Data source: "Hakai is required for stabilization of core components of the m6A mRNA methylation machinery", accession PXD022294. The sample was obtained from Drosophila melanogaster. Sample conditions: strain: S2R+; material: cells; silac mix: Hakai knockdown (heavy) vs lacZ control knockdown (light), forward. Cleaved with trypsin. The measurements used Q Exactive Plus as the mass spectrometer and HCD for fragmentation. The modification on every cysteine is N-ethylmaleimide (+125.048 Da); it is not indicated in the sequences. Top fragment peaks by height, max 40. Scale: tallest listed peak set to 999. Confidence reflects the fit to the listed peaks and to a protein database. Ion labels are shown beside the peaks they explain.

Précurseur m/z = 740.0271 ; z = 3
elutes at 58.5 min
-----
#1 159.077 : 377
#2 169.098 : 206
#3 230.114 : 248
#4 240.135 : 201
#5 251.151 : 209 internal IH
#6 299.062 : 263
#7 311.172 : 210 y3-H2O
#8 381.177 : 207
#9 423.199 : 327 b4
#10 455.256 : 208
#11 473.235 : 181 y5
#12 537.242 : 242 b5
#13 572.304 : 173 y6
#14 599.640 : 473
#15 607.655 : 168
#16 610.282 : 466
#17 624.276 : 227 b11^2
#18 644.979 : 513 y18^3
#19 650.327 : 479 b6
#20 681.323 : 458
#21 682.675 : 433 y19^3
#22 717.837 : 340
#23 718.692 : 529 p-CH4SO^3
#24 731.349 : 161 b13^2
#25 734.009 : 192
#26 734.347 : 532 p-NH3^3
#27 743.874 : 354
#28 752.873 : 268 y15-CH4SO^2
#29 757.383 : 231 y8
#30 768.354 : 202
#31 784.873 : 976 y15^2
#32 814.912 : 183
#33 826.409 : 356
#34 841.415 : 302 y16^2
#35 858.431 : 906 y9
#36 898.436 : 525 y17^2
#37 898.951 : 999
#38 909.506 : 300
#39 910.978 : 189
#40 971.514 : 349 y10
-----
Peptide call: GDIHNLPEM(ox)SHITNAVSGSGR(+10) [fairly confident, 90%]
Formula: C84[13C]6H146N26[15N]4O33S
Precursor error: +5.5 ppm
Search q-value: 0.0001
From protein: Mitochondrial-processing peptidase subunit alpha (Mppa, Q7K3W2)
Species: Drosophila melanogaster
Neutral mass: 2217.059 Da